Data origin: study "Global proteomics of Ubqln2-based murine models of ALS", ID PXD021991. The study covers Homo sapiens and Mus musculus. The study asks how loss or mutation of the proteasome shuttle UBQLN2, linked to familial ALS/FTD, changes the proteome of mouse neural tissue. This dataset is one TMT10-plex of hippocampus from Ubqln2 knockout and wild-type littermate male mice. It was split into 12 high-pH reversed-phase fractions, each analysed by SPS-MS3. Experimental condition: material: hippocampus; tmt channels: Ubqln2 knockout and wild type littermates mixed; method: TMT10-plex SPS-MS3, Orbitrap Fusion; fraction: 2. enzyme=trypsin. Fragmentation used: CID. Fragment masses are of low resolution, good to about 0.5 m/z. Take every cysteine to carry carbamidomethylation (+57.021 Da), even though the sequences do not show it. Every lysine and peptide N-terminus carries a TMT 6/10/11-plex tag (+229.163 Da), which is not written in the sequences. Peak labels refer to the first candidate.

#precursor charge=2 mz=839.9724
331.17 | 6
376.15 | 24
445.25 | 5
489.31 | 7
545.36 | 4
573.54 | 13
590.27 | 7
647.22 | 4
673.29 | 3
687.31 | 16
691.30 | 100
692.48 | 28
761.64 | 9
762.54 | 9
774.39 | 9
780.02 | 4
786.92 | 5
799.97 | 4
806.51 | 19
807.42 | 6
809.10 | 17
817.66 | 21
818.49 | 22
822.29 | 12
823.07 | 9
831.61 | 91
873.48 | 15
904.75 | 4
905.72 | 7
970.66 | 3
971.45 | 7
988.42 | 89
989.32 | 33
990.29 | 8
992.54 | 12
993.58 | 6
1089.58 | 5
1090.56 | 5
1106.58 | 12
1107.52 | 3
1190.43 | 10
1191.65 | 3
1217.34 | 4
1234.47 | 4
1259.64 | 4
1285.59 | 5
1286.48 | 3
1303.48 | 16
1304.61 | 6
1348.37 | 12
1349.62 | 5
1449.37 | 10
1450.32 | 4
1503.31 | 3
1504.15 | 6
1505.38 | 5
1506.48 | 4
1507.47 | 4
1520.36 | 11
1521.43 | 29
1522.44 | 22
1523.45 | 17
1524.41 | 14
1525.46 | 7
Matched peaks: 376.15 y1 +K, 489.31 y2 +L, 590.27 y3 +T, 691.30 y4 +T, 806.51 y5 +D, 992.54 y7 +SV, 1106.58 y8 +N, 1234.47 y9 +Q, 331.17 b1 +T, 445.25 b2 +N, 687.31 b4 +QN, 774.39 b5 +S, 873.48 b6 +V, 988.42 b7 +D, 1190.43 b9 +TT, 1303.48 b10 +L, 673.29 y4-H2O, 971.45 b7-NH3, 1285.59 b10-H2O, 545.36 a3, 692.48 y4 M+1, 807.42 y5 M+1, 989.32 b7 M+1, 993.58 y7 M+1, 1107.52 y8 M+1, 1304.61 b10 M+1
Proposed peptides:
1. TNQNSVDTTLK (confidence 99%)
Modified residues: only the fixed ones
Calculated monoisotopic mass: 1677.9303 Da
Error: -0.0 ppm
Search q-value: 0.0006
Observed mass: 1677.930 Da
Residues the ladder does not order: none